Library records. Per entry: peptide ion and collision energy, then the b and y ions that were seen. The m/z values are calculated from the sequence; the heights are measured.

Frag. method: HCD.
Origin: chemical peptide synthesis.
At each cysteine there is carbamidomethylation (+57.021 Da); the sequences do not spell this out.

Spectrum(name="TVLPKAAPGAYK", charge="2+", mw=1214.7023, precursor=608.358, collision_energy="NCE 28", data=[
    (147.113, 86, "y1"),
    (201.123, 667, "b2"),
    (310.176, 86, "y2"),
    (314.207, 138, "b3"),
    (381.213, 7, "y3"),
    (403.232, 90, "y8 2+"),
    (411.260, 8, "b4"),
    (438.235, 11, "y4"),
    (451.758, 883, "y9 2+"),
    (508.300, 558, "y10 2+"),
    (535.287, 244, "y5"),
    (557.835, 24, "y11 2+"),
    (606.325, 97, "y6"),
    (610.392, 24, "b6"),
    (677.362, 255, "y7"),
    (681.429, 47, "b7"),
    (805.457, 122, "y8"),
    (835.504, 12, "b9"),
    (902.509, 1000, "y9"),
    (906.541, 60, "b10"),
    (1015.594, 157, "y10"),
    (1069.604, 27, "b11")
])

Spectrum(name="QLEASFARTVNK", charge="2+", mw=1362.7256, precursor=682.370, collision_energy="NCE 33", data=[
    (147.113, 198, "y1"),
    (242.150, 339, "b2"),
    (261.156, 382, "y2"),
    (360.224, 34, "y3"),
    (371.193, 152, "b3"),
    (442.230, 22, "b4"),
    (461.272, 35, "y4"),
    (461.759, 32, "y8 2+"),
    (497.277, 131, "y9 2+"),
    (561.799, 171, "y10 2+"),
    (609.317, 168, "b11 2+"),
    (617.373, 97, "y5"),
    (618.341, 80, "y11 2+"),
    (688.410, 281, "y6"),
    (835.478, 333, "y7"),
    (922.510, 639, "y8"),
    (993.548, 687, "y9"),
    (1004.516, 25, "b9"),
    (1103.584, 120, "b10"),
    (1122.590, 1000, "y10"),
    (1217.627, 75, "b11"),
    (1235.674, 113, "y11")
])

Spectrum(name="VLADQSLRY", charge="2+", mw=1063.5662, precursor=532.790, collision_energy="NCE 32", data=[
    (182.081, 13, "y1"),
    (213.160, 248, "b2"),
    (284.197, 22, "b3"),
    (333.682, 7, "y5 2+"),
    (338.182, 35, "y2"),
    (391.196, 5, "y6 2+"),
    (399.224, 12, "b4"),
    (426.714, 6, "y7 2+"),
    (451.266, 28, "y3"),
    (483.256, 16, "y8 2+"),
    (538.298, 99, "y4"),
    (666.357, 257, "y5"),
    (781.384, 263, "y6"),
    (852.421, 1000, "y7"),
    (965.505, 159, "y8")
])

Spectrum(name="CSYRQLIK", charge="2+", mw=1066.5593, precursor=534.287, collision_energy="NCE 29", data=[
    (147.113, 792, "y1"),
    (248.070, 72, "b2"),
    (260.197, 308, "y2"),
    (348.150, 341, "b5 2+"),
    (373.281, 42, "y3"),
    (404.692, 410, "b6 2+"),
    (410.756, 22, "y6 2+"),
    (454.272, 42, "y7 2+"),
    (461.234, 38, "b7 2+"),
    (501.340, 15, "y4"),
    (567.234, 86, "b4"),
    (657.441, 55, "y5"),
    (695.293, 364, "b5"),
    (808.377, 1000, "b6"),
    (820.504, 103, "y6"),
    (907.536, 56, "y7"),
    (921.461, 960, "b7")
])